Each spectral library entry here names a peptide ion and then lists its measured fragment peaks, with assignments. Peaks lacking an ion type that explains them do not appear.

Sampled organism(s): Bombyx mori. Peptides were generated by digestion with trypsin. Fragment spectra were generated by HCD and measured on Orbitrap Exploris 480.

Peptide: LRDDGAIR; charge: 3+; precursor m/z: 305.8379
175.119:999 y1
288.203:992 y2
557.269:410 b5
359.241:301 y3
401.712:282 y7^2
253.167:262 b2-NH3
416.262:212 y4
500.249:209 b4
158.092:164 y1-NH3
387.162:164 internal RDD
112.087:155 imm R-NH3
392.708:135 y7-H2O^2
271.177:122 y2-NH3
385.220:121 b3
270.193:102 b2
444.187:77 internal RDDG
628.306:62 b6
157.134:58 internal AI-CO
157.109:56 y1-H2O
529.271:53 a5
600.311:46 a6
185.127:43 internal AI
Confidence: 0.99

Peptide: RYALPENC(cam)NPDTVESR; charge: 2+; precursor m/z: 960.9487
952.437:999 prec-NH3^2
591.310:777 y5
262.151:600 y2
1330.586:600 b11
1659.750:267 b14
1417.609:236 y12
175.119:233 y1
951.943:223 prec-H2O^2
504.294:215 b4
1118.508:179 b9
730.389:148 b6
1191.503:138 y10
803.390:111 y7
1764.790:111 y15
1530.689:97 b13
157.108:96 y1-H2O
374.177:71 b3-NH3
391.205:69 b3
1313.554:65 b11-NH3
245.125:64 y2-NH3
487.270:63 b4-NH3
900.407:56 y8-NH3
158.093:53 y1-NH3
1746.801:52 b15
917.430:49 y8
1631.750:49 a14
844.431:47 b7
709.311:47 y12^2
1601.726:44 y14
1004.457:43 b8
1431.644:39 b12
1101.490:38 b9-NH3
1747.781:35 y15-NH3
707.815:35 b12-NH3^2
786.368:33 y7-NH3
314.134:32 internal PDT
320.172:31 b2
490.260:30 y4
296.124:29 internal PDT-H2O
1400.582:28 y12-NH3
1642.731:28 b14-NH3
1077.456:27 y9
689.315:26 y6-NH3
702.396:25 a6
Confidence: 0.99

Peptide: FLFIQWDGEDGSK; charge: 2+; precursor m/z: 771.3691
233.165:999 a2
261.160:897 b2
893.366:480 y8
1004.401:338 y9-NH3
592.259:316 y6
408.229:276 b3
1021.426:266 y9
707.285:243 y7
1134.510:231 y10
1281.579:187 y11
291.167:163 y3
406.194:125 y4
1003.414:113 y9-H2O
389.219:88 internal FIQ
242.150:76 internal IQ
502.211:62 y9-H2O^2
159.092:45 imm W
535.238:33 y5
574.245:29 y6-H2O
493.316:26 a4
302.098:25 internal DGE
521.317:25 b4
234.144:23 y2
1264.552:22 y11-NH3
417.127:22 internal DGED
1116.505:19 y10-H2O
187.071:19 internal GE
1263.571:17 y11-H2O
Confidence: 0.99